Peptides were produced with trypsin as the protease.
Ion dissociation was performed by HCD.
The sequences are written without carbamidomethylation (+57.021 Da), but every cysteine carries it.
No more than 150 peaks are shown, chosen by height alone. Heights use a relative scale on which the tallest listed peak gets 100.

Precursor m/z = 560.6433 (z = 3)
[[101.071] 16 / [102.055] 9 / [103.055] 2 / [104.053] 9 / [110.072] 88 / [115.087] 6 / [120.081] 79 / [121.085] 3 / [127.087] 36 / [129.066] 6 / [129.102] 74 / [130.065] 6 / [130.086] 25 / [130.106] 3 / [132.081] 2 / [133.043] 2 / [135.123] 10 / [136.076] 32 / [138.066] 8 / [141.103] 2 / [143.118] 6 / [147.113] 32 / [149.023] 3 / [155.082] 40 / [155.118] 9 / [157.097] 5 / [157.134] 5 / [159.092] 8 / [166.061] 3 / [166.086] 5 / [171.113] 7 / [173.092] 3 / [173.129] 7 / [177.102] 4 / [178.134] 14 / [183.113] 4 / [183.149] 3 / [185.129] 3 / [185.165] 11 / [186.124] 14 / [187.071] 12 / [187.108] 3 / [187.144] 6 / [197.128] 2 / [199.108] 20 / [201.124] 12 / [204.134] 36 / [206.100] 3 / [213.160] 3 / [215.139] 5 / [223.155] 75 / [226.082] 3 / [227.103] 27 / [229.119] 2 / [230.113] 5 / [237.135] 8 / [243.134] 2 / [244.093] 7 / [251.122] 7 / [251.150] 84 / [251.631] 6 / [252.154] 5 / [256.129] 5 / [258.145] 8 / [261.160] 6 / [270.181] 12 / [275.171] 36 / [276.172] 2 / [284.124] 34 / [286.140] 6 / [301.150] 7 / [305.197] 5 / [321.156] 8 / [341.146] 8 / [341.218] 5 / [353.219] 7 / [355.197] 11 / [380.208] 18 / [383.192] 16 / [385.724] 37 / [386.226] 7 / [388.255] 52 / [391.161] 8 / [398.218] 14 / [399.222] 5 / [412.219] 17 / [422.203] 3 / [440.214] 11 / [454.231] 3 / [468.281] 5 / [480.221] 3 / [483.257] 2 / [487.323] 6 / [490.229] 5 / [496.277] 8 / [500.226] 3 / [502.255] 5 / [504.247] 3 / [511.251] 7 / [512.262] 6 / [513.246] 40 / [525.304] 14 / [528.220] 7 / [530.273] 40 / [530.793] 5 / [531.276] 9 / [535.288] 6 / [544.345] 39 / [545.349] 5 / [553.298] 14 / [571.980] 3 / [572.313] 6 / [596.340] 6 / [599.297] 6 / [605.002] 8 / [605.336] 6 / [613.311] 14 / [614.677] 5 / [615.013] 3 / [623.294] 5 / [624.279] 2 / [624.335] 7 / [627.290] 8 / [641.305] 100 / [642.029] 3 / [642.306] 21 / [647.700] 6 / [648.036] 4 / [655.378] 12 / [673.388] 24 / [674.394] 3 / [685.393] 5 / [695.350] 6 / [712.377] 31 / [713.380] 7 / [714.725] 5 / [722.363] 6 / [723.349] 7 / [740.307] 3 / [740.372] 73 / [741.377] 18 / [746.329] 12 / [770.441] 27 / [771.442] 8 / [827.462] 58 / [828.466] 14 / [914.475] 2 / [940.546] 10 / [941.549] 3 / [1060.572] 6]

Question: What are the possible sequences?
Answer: HIFDQVIGPEGVLAGK 99%

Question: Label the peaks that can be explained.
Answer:
101.071	Q immonium
102.055	E immonium
110.072	H immonium
120.081	F immonium
121.085	F immonium M+1
127.087	internal GP-CO
129.066	internal AG
129.102	y1-H2O
130.086	y1-NH3
130.106	y1-H2O M+1
143.118	internal IG-CO
147.113	y1
155.082	internal GP
157.097	internal GV
157.134	internal LA-CO
171.113	internal IG
185.129	internal LA
185.165	internal VI-CO
186.124	y2-H2O
187.071	internal EG
187.108	y2-NH3
199.108	internal PE-CO
204.134	y2
213.160	internal VI
223.155	a2
227.103	internal PE
244.093	internal DQ
251.150	b2
252.154	b2 M+1
258.145	y3-NH3
261.160	internal IF
270.181	internal VIG
275.171	y3
276.172	y3 M+1
284.124	internal GPE
286.140	internal EGV
321.156	b5++
341.146	internal GPEG
341.218	internal QVI
380.208	b3-H2O
383.192	internal PEGV
385.724	y8++
386.226	y8++ M+1
388.255	y4
391.161	internal FDQ
398.218	b3
399.222	internal EGVL
487.323	y5
490.229	internal FDQV
496.277	internal PEGVL
504.247	internal IFDQ
513.246	b4
544.345	y6
545.349	y6 M+1
613.311	a5
623.294	b5-H2O
624.279	b5-NH3
641.305	b5
642.306	b5 M+1
655.378	y7-H2O
673.388	y7
674.394	y7 M+1
712.377	a6
713.380	a6 M+1
722.363	b6-H2O
723.349	b6-NH3
740.372	b6
741.377	b6 M+1
770.441	y8
771.442	y8 M+1
827.462	y9
828.466	y9 M+1
940.546	y10
941.549	y10 M+1

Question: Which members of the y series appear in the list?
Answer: y1, y2, y3, y4, y5, y6, y7, y8, y9 and y10.

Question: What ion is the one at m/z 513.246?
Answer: m/z 513.246 = b4; the first 4 residues (HIFD), charge 1+.

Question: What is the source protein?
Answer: ATP-binding cassette sub-family C member 3 (Abcc3, B2RX12), residues 787 to 802.